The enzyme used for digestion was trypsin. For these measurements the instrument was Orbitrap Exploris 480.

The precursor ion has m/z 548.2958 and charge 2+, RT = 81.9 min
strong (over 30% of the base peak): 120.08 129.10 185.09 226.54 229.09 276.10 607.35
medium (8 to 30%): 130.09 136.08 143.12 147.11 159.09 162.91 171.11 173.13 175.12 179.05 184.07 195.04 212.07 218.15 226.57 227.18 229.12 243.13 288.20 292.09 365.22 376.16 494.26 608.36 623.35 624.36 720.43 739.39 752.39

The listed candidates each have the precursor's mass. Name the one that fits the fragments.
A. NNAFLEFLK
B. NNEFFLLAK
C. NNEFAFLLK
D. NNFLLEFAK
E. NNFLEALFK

D fits best. Matching b and y ions: 2 for A, 3 for B, 2 for C, 8 for D and 5 for E.

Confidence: confident, 99%
Peak labels:
y(1)	147.11
y(2)	218.15
y(3)	365.22
y(4)	494.26
y(5)	607.35
y(6)	720.43
b(2)	229.09
b(3)	376.16
y(1)-H2O	129.10
y(1)-NH3	130.09
b(2)-NH3	212.07
imm F	120.08